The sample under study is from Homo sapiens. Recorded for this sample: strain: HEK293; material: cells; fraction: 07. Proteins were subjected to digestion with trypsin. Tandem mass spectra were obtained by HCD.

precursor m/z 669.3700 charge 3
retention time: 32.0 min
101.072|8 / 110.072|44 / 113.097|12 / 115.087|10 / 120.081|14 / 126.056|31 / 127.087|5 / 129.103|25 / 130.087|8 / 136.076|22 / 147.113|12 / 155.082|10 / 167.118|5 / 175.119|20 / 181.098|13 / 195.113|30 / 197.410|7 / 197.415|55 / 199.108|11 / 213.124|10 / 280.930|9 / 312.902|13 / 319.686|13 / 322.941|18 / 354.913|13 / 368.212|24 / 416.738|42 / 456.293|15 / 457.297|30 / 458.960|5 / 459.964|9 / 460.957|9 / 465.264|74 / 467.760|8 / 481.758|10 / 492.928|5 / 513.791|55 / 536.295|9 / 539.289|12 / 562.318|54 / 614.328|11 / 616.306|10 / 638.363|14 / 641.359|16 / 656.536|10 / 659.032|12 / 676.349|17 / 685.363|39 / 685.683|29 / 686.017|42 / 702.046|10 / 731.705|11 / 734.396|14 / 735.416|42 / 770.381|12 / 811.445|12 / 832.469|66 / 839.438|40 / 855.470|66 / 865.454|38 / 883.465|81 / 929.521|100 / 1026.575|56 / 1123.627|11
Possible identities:
#1 TRSAPTAPTPPPPPPPATPR - 90%
Chemical formula: C90H144N26O26
Theoretical neutral mass: 2005.0745 Da
Error: +6.8 ppm
Bond coverage: 9 of 19
Source protein: Zinc finger MYM-type protein 3 (ZMYM3, Q14202)
Organism: Homo sapiens
Observed mass: 2005.088 Da
Residues the ladder does not order: T1-T6, P8-T9, P15-P19
Peaks accounted for:
167.118	internal-PP-CO
175.119	y1
181.098	internal-PT-H2O
195.113	internal-PP
199.108	internal-PT
319.686	y6^2+
368.212	y7^2+
416.738	y8^2+
465.264	y9^2+
481.758	b10-H2O^2+
513.791	y10^2+
539.289	b11^2+
562.318	y11^2+
614.328	b6
638.363	y6
676.349	b14-NH3^2+
685.363	b7
735.416	y7
832.469	y8
855.470	a9
865.454	b9-H2O
883.465	b9
929.521	y9
1026.575	y10
1123.627	y11